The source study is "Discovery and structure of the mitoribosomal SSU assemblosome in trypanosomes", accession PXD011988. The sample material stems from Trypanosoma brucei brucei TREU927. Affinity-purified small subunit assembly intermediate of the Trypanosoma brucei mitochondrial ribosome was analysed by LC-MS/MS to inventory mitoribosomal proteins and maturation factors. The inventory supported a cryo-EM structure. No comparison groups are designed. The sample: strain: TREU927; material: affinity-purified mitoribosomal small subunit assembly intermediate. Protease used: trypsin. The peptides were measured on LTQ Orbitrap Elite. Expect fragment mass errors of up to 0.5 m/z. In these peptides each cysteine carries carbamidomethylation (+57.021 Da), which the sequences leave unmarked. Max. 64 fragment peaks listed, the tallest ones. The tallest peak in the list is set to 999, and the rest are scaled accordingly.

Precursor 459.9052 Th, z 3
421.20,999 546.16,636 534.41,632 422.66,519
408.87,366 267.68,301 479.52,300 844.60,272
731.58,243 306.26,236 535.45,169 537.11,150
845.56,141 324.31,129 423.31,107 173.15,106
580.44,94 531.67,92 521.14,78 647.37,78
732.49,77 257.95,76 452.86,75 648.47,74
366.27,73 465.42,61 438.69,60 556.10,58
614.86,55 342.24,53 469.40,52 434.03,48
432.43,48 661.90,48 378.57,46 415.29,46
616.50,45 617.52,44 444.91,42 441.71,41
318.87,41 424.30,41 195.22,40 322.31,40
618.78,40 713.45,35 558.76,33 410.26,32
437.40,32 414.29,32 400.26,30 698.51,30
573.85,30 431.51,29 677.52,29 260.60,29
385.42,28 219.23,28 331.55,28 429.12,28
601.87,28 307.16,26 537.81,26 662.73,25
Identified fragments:
- y4++, 267.68
- y2, 306.26
- b3, 322.31
- y5++, 324.31
- y3, 421.20
- y10+++ or b7++, 422.66
- b4, 469.40
- b8++, 479.52
- y4, 534.41
- y4 isotope, 535.45
- b9++, 537.11
- b5, 616.50
- y5, 647.37
- b6, 731.58
- b6 isotope, 732.49
- b7, 844.60
- b7 isotope, 845.56
Matches:
  LAHFFDILDMR: high, 99%
Modified residues: none
Calculated monoisotopic mass: 1376.6911 Da
Precursor error: +1.9 ppm
Intensity explained: 58%
Backbone bonds with an ion: 7 of 10
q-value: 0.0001
Protein's organism: Trypanosoma brucei
Measured neutral mass: 1376.694 Da
Order taken from the database: L1-H3, M10-R11